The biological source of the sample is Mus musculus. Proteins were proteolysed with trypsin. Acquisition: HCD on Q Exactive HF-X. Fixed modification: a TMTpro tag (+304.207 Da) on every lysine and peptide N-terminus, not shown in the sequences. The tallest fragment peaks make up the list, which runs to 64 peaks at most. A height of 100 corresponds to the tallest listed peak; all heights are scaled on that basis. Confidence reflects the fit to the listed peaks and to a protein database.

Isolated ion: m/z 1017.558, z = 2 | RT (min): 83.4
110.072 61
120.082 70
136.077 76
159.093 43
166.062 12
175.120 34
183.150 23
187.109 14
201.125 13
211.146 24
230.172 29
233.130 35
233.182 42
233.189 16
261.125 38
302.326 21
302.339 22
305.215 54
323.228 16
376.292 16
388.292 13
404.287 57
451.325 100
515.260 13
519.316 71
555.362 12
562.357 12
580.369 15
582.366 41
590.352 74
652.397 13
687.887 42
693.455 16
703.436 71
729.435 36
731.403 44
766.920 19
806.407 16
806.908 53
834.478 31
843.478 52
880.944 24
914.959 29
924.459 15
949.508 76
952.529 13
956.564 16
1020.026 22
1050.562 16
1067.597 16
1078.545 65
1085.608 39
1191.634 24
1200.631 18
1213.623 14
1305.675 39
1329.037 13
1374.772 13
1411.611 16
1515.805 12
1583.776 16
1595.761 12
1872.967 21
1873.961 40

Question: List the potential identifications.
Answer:
* VDALMDEINFMK (confidence 0.99)

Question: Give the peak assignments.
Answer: immonium F at 120.08, intact tag at 305.22, a1 at 376.29, b1 at 404.29, y1 at 451.33, b2 at 519.32, a3 at 562.36, y2 at 582.37, b3 at 590.35, b4 at 703.44, y3 at 729.44, y11-H2O++ at 806.91, b5 at 834.48, y4 at 843.48, b6 at 949.51, y5 at 956.56, a7 at 1050.56, y6-H2O at 1067.60, b7 at 1078.55, y6 at 1085.61, b8 at 1191.63, y7 at 1200.63, b9 at 1305.68, y10 at 1515.81

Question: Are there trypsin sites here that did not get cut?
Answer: It has none.

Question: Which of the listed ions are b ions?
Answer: b1, b2, b3, b4, b5, b6, b7, b8 and b9.